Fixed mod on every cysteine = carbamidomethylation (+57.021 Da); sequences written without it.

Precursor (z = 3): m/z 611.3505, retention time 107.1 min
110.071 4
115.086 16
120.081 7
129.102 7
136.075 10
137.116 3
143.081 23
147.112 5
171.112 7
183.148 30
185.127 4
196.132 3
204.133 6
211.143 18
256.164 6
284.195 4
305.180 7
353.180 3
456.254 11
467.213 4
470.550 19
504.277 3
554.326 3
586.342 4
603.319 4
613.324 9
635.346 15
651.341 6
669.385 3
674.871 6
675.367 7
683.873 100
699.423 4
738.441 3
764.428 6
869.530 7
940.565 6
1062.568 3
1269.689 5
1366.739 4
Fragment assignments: 110.071 Imm-H, 115.086 a1, 120.081 Imm-F, 129.102 y1-H2O, 143.081 b1, 147.112 y1, 183.148 int. IP-CO, 204.133 y2, 211.143 int. IP, 256.164 b2, 305.180 y3, 353.180 int. PPGT, 504.277 y5, 603.319 int. PPGTHL, 635.346 y12^2+, 651.341 y6, 674.871 y13-H2O^2+, 675.367 y13-NH3^2+, 683.873 y13^2+, 764.428 y7, 1269.689 y12, 1366.739 y13
Leading candidate: (+43.01)-VIPLPPGTHLLFAQTGK (0.99)
Mods: carbamylation on the N-terminus
Theoretical neutral mass: 1831.0356 Da
Protein: Nidogen-1 (NID1, P14543)
Observed mass: 1831.030 Da
Order not shown by the fragments: P3-L4, P6-L10, A13-Q14

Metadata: Biological source: Homo sapiens. Recorded for this sample: material: cultured cells; method: SILAC triplex (light, medium, heavy), Q Exactive HCD DDA; mixed cell types: embryonic stem cells, embryonic stem cell-derived MSC, bone marrow-derived MSC; extract: chromatin-bound protein fraction; fraction: 11. Precursor fragmentation: HCD.